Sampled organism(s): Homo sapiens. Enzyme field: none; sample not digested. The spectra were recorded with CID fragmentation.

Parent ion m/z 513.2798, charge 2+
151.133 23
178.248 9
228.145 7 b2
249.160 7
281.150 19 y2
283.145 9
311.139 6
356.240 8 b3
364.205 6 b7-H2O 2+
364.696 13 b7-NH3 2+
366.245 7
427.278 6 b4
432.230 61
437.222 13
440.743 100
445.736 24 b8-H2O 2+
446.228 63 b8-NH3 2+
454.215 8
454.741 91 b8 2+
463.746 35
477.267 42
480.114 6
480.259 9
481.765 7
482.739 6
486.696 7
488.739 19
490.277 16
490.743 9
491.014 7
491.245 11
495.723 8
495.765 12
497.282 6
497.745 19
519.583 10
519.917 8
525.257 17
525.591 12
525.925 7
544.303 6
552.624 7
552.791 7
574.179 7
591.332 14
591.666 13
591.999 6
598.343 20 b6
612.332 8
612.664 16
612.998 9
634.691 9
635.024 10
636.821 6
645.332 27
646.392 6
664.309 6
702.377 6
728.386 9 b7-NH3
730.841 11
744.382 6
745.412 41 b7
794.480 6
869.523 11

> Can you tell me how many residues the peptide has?
Number of residues: 9.

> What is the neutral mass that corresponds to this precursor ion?
Multiplying (m/z − 1.00728) by 2 gives a neutral mass of 1024.545 Da.

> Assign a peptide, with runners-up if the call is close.
* ARKAGNFYV: 0.99

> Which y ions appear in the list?
y2.